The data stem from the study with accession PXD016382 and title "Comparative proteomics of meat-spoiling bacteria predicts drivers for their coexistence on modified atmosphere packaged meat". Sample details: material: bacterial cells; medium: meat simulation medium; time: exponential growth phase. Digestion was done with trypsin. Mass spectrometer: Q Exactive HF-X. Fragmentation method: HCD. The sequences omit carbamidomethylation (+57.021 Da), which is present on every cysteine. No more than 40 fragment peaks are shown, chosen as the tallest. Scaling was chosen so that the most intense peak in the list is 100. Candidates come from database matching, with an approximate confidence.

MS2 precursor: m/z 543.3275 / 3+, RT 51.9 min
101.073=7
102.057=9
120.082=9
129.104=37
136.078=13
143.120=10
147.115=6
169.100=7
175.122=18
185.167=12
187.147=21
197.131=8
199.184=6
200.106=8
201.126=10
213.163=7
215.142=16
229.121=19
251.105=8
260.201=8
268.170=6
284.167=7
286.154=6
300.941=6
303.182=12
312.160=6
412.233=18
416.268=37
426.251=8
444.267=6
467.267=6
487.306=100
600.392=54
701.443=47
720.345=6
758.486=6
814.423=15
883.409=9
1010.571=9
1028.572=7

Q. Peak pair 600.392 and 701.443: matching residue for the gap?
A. Between the peaks lies a gap of 101.051, matching threonine (T), for which the residue mass is 101.048.

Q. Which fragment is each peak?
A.
* 175.12 = y1
* 303.18 = y2
* 416.27 = y3
* 487.31 = y4
* 600.39 = y5
* 701.44 = y6
* 1028.57 = b9
* 286.15 = y2-NH3
* 1010.57 = b9-H2O
* 187.15 = int LT-CO
* 197.13 = int LT-H2O
* 201.13 = int TV
* 215.14 = int LT
* 229.12 = int VE
* 101.07 = imm(Q)
* 102.06 = imm(E)

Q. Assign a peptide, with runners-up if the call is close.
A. {"IKNTVEELTIALQR": 0.98}

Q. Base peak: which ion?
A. m/z 487.306 is y4: the last 4 residues (ALQR), charge 1+.